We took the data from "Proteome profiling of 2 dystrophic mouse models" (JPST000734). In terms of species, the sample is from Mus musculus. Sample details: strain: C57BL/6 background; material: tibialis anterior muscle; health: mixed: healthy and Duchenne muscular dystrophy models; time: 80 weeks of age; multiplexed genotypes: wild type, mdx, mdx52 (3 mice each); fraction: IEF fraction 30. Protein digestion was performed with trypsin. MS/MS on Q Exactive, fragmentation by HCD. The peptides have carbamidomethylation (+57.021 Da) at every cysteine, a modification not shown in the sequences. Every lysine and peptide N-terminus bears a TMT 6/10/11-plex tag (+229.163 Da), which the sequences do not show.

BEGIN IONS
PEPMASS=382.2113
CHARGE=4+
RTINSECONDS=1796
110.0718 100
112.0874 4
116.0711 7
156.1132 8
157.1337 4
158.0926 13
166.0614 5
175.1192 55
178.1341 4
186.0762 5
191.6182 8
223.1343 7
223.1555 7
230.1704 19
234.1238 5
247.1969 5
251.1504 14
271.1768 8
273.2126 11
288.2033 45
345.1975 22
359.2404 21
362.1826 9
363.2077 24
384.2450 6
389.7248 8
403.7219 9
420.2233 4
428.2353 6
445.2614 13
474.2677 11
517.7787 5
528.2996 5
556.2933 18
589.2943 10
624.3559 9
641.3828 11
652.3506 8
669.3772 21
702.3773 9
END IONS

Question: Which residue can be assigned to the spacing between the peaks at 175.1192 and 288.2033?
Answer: Subtraction gives 113.0841, which matches the residue mass of leucine or isoleucine (L/I) (113.0841).

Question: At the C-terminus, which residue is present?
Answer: Arginine, R.

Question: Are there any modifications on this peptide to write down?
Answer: No, none to report.

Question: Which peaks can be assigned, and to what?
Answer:
110.0718  immonium H
112.0874  immonium R-NH3
158.0926  y_1-NH3
175.1192  y_1
223.1555  LH-CO internal
230.1704  tag ion
251.1504  LH internal
271.1768  y_2-NH3
288.2033  y_2
345.1975  b_1
359.2404  y_3
403.7219  b_5-H2O^2
420.2233  y_7^2
428.2353  b_2-H2O
474.2677  y_4
517.7787  b_7-H2O^2
556.2933  b_3-H2O
589.2943  y_5
669.3772  b_4-H2O
702.3773  y_6

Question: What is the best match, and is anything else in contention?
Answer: DTQLHLDDALR
Match probability: 0.99

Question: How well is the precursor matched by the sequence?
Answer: Calculated m/z 382.2098 implies an error of +4.0 ppm.

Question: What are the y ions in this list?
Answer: y1, y2, y3, y4, y5, y6 and y7.